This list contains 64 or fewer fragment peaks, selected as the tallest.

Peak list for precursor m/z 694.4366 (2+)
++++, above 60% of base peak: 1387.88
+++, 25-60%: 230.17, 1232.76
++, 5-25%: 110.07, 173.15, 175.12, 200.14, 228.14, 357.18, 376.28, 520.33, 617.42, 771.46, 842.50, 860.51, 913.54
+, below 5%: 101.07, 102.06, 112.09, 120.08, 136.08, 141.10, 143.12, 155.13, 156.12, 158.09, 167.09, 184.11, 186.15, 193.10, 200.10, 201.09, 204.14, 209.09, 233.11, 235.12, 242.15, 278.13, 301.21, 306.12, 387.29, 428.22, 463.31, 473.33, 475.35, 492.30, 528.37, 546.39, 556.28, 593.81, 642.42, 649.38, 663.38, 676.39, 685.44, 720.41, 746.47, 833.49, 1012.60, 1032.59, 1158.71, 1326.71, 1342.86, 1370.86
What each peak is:
mz,ion
376.28,y(1)
475.35,y(2)
546.39,y(3)
617.42,y(4)
860.51,y(6)
528.37,b(3)
771.46,b(5)
842.50,b(6)
913.54,b(7)
1012.60,b(8)
685.44,p-H2O++
1387.88,p
101.07,Imm-Q
230.17,tag ion
Sequence: K[TMT6plex]AVQDAAVK[TMT6plex]
How sure: 60%
Other candidates: [TMT6plex]-KAVQDAAVK[TMT6plex], probability 10%; something unlisted, probability 30%

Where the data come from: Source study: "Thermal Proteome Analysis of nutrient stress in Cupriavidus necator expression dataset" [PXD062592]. Species: Cupriavidus necator H16. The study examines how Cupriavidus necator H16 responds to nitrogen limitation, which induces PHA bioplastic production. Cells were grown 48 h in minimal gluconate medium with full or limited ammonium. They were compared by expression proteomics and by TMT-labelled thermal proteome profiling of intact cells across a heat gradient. The digest was prepared with trypsin. Instrument: Q Exactive. Fragment peaks have been charge-reduced to 1+ wherever their charge could be determined.